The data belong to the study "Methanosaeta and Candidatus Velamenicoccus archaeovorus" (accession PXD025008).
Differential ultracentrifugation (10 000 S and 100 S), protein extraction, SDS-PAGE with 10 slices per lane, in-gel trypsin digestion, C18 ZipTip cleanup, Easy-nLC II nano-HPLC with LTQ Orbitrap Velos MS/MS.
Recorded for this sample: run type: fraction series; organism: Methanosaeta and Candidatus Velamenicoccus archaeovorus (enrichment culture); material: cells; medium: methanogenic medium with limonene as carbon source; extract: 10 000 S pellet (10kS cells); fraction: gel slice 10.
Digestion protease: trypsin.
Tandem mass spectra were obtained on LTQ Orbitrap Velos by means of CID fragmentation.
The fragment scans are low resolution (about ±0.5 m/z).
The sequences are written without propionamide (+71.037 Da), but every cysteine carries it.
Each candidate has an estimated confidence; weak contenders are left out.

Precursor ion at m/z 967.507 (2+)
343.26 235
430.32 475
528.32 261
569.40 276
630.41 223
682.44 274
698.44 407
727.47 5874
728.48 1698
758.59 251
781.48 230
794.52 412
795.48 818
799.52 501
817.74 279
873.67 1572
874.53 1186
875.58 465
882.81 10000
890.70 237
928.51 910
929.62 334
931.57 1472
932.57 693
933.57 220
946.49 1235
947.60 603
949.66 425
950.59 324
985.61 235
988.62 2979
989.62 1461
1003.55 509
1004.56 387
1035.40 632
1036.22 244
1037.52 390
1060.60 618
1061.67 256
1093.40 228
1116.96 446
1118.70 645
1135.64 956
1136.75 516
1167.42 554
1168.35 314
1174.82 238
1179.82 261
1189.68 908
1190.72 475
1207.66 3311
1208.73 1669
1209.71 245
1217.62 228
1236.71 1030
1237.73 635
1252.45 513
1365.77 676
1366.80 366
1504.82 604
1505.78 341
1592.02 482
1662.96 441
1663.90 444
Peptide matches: {"AVPTSLETFGGFPSLSAPR": "99%"}
Modified residues: none
Molecular formula: C88H136N22O27
Calculated monoisotopic mass: 1932.9945 Da
Matched intensity: 85%
Bond coverage: 12 of 18
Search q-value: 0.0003
Explained peaks:
y3	343.26
y4	430.32
b6	569.40
y6	630.41
b7	698.44
y7	727.47
y7 iso1	728.48
b8-18	781.48
b8	799.52
y17-18(2+)	873.67
y8	874.53
y8 iso1	875.58
y17(2+)	882.81
b9-18	928.51
b9-18 iso1	929.62
y9	931.57
y9 iso1	932.57
b9	946.49
b9 iso1	947.60
b10-18	985.61
y10	988.62
y10 iso1	989.62
b10	1003.55
b10 iso1	1004.56
b11	1060.60
b11 iso1	1061.67
y11-17	1118.70
y11	1135.64
y11 iso1	1136.75
b12-18	1189.68
b12-18 iso1	1190.72
b12	1207.66
b12 iso1	1208.73
y12	1236.71
y12 iso1	1237.73
y13	1365.77
y13 iso1	1366.80
b15	1504.82
b15 iso1	1505.78
b17	1662.96
b17 iso1	1663.90